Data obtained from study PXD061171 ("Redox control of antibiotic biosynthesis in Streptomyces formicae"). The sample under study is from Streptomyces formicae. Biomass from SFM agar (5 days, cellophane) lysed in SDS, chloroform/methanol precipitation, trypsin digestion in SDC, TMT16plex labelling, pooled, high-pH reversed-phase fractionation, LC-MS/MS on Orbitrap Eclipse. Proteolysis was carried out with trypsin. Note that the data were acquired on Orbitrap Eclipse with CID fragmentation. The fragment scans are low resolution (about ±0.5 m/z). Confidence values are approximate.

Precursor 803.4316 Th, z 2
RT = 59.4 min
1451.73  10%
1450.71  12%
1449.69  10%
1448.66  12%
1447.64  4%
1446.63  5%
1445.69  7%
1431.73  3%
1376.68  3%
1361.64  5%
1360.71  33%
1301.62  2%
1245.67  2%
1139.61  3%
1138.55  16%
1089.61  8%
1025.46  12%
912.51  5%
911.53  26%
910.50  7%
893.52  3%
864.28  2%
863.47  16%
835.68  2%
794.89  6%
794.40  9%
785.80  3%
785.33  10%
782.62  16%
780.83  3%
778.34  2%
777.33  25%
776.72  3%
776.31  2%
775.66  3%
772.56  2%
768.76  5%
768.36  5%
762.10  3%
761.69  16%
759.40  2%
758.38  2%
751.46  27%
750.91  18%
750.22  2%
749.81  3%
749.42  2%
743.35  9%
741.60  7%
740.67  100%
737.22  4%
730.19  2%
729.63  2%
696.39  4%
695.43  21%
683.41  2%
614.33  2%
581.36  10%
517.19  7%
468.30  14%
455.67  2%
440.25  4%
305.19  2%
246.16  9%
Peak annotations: [(246.16, "y2"), (440.25, "a1"), (468.30, "b1"), (517.19, "y5"), (581.36, "b2"), (695.43, "b3"), (696.39, "b3 isotope"), (743.35, "y7"), (794.40, "prec-H2O++"), (863.47, "b5"), (864.28, "b5 isotope"), (893.52, "y9-H2O"), (911.53, "y9"), (912.51, "y9 isotope"), (1025.46, "y10"), (1089.61, "b7"), (1138.55, "y11"), (1139.61, "y11 isotope"), (1245.67, "b9"), (1360.71, "b10"), (1361.64, "b10 isotope"), (1431.73, "b11")]
Best match: (tmtpro)-YLNPAPEGVDAR 0.99
Modified residues: a TMTpro tag on the N-terminus
Monoisotopic mass: 1604.8483 Da
Error: +0.2 ppm
Explained intensity: 38%
Bond coverage: 8 of 11
Protein's organism: Streptomyces formicae
Neutral mass: 1604.849 Da
Specificity: one end was not made by the enzyme
Stretches of unproven order: P4-A5, P6-E7, G8-V9